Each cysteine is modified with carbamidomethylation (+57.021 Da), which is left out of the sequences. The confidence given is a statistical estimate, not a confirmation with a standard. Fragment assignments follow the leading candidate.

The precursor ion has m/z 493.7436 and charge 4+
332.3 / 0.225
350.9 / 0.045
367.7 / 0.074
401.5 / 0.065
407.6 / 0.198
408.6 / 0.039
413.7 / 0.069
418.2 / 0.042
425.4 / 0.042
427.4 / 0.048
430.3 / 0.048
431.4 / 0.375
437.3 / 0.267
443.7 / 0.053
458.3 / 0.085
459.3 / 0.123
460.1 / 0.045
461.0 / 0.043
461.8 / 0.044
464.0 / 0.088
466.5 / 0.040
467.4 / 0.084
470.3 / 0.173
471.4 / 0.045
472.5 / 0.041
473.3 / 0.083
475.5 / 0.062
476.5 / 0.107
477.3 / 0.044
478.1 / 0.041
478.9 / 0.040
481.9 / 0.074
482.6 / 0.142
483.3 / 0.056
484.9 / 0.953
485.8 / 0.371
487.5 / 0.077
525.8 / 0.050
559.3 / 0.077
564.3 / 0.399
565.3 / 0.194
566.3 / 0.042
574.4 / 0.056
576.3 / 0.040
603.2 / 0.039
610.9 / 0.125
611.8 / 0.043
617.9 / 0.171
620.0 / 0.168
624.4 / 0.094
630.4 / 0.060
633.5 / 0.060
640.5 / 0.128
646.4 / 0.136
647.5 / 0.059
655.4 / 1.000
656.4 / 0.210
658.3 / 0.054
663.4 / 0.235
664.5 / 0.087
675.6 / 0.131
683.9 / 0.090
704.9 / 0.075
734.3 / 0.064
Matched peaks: 332.3 y6++, 430.3 b4+, 482.6 b9++, 564.3 y5+, 565.3 y5+ isotope, 610.9 b12-H2O++, 620.0 b12++ or y18+++, 624.4 b6+ or y12++, 646.4 b13-H2O++ or y6-NH3+, 655.4 b13++, 663.4 y6+, 664.5 y6+ isotope, 734.3 y7+
Candidate sequences:
1) DKEGHGTHTSSTAVGNFVK [confident, 99%]
Modified residues: none
Formula: C83H130N26O30
Error: +0.3 ppm
Matched intensity: 35%
Backbone bonds with an ion: 5 of 18
Taxon: Ceratopteris richardii

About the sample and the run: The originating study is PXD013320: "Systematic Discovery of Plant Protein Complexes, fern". Source organism: Ceratopteris richardii. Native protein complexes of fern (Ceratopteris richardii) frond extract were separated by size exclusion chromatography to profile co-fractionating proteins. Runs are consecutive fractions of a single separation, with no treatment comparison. Sample conditions: run type: fraction series; material: frond extract; extract: native extract, size exclusion chromatography. Proteins were proteolysed with trypsin. What were the spectra measured on? Orbitrap Fusion. MS2 resolution: low (0.5 m/z tolerance).